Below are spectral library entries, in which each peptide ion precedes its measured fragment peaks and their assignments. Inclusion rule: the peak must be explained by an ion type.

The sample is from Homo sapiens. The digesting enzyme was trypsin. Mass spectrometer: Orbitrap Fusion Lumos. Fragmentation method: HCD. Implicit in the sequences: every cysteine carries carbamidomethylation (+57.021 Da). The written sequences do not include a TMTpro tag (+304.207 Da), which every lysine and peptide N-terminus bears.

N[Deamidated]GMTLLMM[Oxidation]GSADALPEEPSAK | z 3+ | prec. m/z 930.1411
199.107 10 internal-PE-CO
205.064 7 internal-M[Oxidation]G
227.102 19 internal-PE
279.083 7 internal-MM[Oxidation]
305.214 8 tag ion
336.104 5 internal-MM[Oxidation]G
353.725 8 y4 2+
356.145 33 internal-PEE
420.242 26 b1
451.320 42 y1
522.357 14 y2
531.294 18 y7 2+
609.389 11 y3
688.432 4 y4-H2O
691.341 7 b4-H2O
706.442 89 y4
709.351 16 b4
794.439 4 a5
804.425 8 b5-H2O
817.473 6 y5-H2O
822.435 52 b5
835.486 8 y5
935.519 71 b6
964.526 4 y6
1061.579 100 y7
1066.560 44 b7
1149.599 4 b8-CH4SO
1174.665 6 y8
1213.595 11 b8
Certainty: 99%

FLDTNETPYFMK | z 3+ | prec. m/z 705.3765
120.081 15 immonium F
136.076 13 immonium Y
216.098 8 internal-TN
226.082 11 internal-NE-H2O
233.128 90 internal-PY-CO
244.093 6 internal-NE
261.123 41 internal-PY
305.214 14 tag ion
345.140 4 internal-TNE
408.191 19 internal-PYF
424.288 8 a1
451.320 100 y1
452.283 54 b1
495.276 11 y5 2+
565.367 47 b2
582.360 93 y2
680.394 88 b3
729.429 90 y3
763.431 13 b4-H2O
781.441 43 b4
867.489 5 a5
877.474 4 b5-H2O
892.491 30 y4
895.484 45 b5
989.544 60 y5
996.532 10 a6
1024.526 41 b6
1097.578 8 a7
1107.563 17 b7-H2O
1125.574 30 b7
Certainty: 99%

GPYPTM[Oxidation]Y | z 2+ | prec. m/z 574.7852
136.076 7 immonium Y
171.113 4 internal-PT-CO
181.097 10 internal-PT-H2O
182.081 2 y1
199.107 3 internal-PT
249.090 3 internal-TM[Oxidation]
265.118 19 y2-CH4SO
305.214 4 tag ion
311.106 3 y2-H2O
328.132 6 internal-PTM[Oxidation]-H2O
329.116 17 y2
346.143 3 internal-PTM[Oxidation]
362.236 26 b1
366.165 2 y3-CH4SO
430.164 4 y3
459.288 3 b2
463.218 4 y4-CH4SO
509.206 2 y4-H2O
527.216 7 y4
542.785 2 precursor-CH4SO 2+
594.357 52 a3
622.352 100 b3
792.456 3 a5
802.441 13 b5-H2O
820.451 7 b5
Certainty: 99%

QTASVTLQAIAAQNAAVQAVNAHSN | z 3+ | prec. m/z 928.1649
110.071 14 immonium H
200.103 15 internal-QA
209.103 10 internal-AH
225.098 14 internal-HS
242.150 20 internal-LQ
313.187 19 internal-LQA
314.146 12 internal-AQN
323.146 13 internal-NAH
339.141 14 y3-H2O
343.197 21 internal-TLQ
357.151 48 y3
385.183 21 internal-AAQN
410.178 13 y4-H2O
428.189 17 y4
433.273 19 b1
534.320 15 b2
542.232 51 y5
605.358 49 b3
641.300 24 y6
674.380 26 b4-H2O
692.390 54 b4
712.337 35 y7
773.447 24 b5-H2O
791.458 98 b5
822.385 10 y8-H2O
823.371 24 y8-NH3
840.395 30 y8
874.495 61 b6-H2O
892.506 100 b6
939.464 32 y9
987.579 25 b7-H2O
1005.590 52 b7
1010.500 31 y10
1081.537 24 y11
1133.648 43 b8
1178.556 10 y12-NH3
1195.580 24 y12
1204.685 61 b9
1306.615 16 y13-NH3
1317.770 30 b10
1388.806 20 b11
1394.676 19 y14
1465.713 17 y15
Certainty: 99%

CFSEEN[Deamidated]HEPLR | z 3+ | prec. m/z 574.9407
110.071 71 immonium H
120.081 49 immonium F
175.119 55 y1
199.071 12 internal-SE-H2O
217.081 12 internal-SE
305.214 23 tag ion
326.182 28 y5 2+
364.124 11 internal-EN[Deamidated]H-H2O
368.228 15 y3-NH3
374.690 10 y6-H2O 2+
382.136 9 internal-EN[Deamidated]H
383.695 13 y6 2+
385.255 100 y3
437.250 9 a1
465.245 73 b1
496.288 16 y4-H2O
514.298 56 y4
568.937 10 precursor-H2O 3+
605.261 17 b7 2+
612.314 45 b2
651.356 82 y5
681.334 20 b3-H2O
699.345 29 b3
766.383 32 y6
828.385 31 b4
895.428 15 y7
957.430 21 b5
1072.455 14 b6
1111.499 16 y9
1258.572 12 y10
Certainty: 99%